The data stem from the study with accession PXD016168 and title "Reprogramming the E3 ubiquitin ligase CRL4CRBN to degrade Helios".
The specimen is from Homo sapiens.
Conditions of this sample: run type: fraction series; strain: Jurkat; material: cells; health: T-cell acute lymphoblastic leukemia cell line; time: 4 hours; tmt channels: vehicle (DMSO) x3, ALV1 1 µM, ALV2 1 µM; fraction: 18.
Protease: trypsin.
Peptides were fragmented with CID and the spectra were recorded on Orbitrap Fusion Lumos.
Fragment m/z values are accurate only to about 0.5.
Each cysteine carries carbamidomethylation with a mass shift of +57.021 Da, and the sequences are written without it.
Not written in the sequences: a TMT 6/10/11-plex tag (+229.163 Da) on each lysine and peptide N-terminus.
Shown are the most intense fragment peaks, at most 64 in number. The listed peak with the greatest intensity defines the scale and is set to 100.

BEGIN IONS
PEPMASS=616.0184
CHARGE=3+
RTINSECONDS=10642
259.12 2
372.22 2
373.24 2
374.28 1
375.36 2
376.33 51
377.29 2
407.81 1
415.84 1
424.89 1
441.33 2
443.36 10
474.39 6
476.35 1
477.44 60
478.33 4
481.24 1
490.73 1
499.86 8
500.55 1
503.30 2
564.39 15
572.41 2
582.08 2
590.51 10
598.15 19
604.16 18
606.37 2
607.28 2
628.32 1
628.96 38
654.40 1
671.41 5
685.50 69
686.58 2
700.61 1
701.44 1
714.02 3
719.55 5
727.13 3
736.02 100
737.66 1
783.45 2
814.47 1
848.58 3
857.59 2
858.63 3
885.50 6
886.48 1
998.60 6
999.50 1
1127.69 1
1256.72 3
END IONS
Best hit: MIPENALEEITK 0.99
Mods: only the fixed ones
Calculated mass: 1845.0323 Da
Bond coverage: 7 of 11
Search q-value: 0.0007
Source protein: Nuclear receptor-binding protein (NRBP1, Q9UHY1)
Measured neutral mass: 1845.033 Da
Termini: one end was not made by the enzyme
Residues whose order the peaks leave open: M1-I2, P3-A6
Peak assignments:
- y1, 376.33
- y1 iso1, 377.29
- b6++, 443.36
- b2, 474.39
- y2, 477.44
- y2 iso1, 478.33
- b7++, 499.86
- b8++, 564.39
- y3, 590.51
- b9++, 628.96
- b10++, 685.50
- y4, 719.55
- b11-H2O++, 727.13
- b11++, 736.02
- y5, 848.58
- b6, 885.50
- b6 iso1, 886.48
- b7, 998.60
- b7 iso1, 999.50
- b8, 1127.69
- b9, 1256.72